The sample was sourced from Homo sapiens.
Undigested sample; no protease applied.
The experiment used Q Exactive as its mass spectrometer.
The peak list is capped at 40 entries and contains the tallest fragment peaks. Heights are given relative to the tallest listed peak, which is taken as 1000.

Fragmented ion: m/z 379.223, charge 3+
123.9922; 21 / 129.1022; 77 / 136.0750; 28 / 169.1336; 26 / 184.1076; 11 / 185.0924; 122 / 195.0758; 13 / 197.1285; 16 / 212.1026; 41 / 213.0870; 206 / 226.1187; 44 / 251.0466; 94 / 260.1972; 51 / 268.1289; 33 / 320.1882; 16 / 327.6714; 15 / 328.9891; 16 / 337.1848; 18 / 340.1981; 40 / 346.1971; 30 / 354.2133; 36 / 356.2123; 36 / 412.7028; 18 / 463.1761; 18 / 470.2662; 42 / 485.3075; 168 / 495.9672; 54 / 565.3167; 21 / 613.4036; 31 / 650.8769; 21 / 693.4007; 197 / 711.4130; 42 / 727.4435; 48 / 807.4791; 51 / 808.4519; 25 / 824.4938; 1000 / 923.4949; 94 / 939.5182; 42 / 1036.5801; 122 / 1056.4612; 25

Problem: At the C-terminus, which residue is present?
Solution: Leucine or isoleucine, symbol L/I.

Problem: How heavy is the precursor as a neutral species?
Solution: Multiplying (m/z − 1.00728) by 3 gives a neutral mass of 1134.647 Da.

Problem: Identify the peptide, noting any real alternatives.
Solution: VPDPNKPQKL
Match confidence: high, 99%

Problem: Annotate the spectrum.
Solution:
824.4938 y7
213.0870 int PD
693.4007 int PNKPQK
485.3075 y4
185.0924 int PD-CO
1036.5801 y9
260.1972 y2
807.4791 y7-NH3
727.4435 y6
226.1187 int PQ
470.2662 y8^2
939.5182 y8
212.1026 int PN
340.1981 int PNK
354.2133 int KPQ
613.4036 y5
346.1971 y9^3
169.1336 a2
197.1285 b2
184.1076 int PN-CO